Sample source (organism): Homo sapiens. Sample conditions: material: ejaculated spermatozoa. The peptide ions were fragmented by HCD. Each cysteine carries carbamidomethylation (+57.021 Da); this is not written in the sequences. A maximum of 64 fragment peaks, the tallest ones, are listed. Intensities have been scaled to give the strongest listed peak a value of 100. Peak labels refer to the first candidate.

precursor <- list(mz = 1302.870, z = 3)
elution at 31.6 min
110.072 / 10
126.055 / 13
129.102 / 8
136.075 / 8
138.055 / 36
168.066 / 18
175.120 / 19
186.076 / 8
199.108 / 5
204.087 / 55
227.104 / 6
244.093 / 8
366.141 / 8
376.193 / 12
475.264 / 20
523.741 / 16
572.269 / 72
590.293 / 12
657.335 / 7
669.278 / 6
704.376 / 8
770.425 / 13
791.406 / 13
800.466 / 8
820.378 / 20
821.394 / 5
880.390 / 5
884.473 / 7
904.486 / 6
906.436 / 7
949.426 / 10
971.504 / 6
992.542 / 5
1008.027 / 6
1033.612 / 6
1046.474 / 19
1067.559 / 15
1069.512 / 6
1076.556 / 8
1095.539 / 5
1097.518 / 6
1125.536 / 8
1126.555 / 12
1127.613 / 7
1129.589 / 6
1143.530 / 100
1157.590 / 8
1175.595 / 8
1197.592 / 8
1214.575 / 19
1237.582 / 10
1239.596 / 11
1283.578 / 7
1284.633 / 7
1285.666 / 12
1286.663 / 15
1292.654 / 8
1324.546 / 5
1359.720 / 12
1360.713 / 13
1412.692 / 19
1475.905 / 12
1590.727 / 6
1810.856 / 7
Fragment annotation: 175.12: y1 | 376.19: y3 | 475.26: y4 | 590.29: y5 | 820.38: y7 | 949.43: y8 | 1046.47: y9 | 523.74: y9^2+ | 1143.53: y10 | 572.27: y10^2+ | 1214.58: y11 | 244.09: b3 | 880.39: b9 | 1324.55: b13 | 1125.54: y10-H2O | 199.11: PE-CO internal | 227.10: PE internal | 669.28: PPETED internal | 110.07: H immonium | 136.08: Y immonium
Peptide: DAGLAHEGEGEEETENNDSETAENYAPPETEDVSNR at M+1
Chance of being right: 0.50
Lower-ranked matches: DAGLAHEGEGEEETEN(+0.98)NDSETAENYAPPETEDVSNR (prob. 0.15); DAGLAHEGEGEEETENN(+0.98)DSETAENYAPPETEDVSNR (prob. 0.15); DAGLAHEGEGEEETENNDSETAEN(+0.98)YAPPETEDVSNR (prob. 0.10)
Protein: Sperm acrosome membrane-associated protein 1 (SPACA1, Q9HBV2); Species: Homo sapiens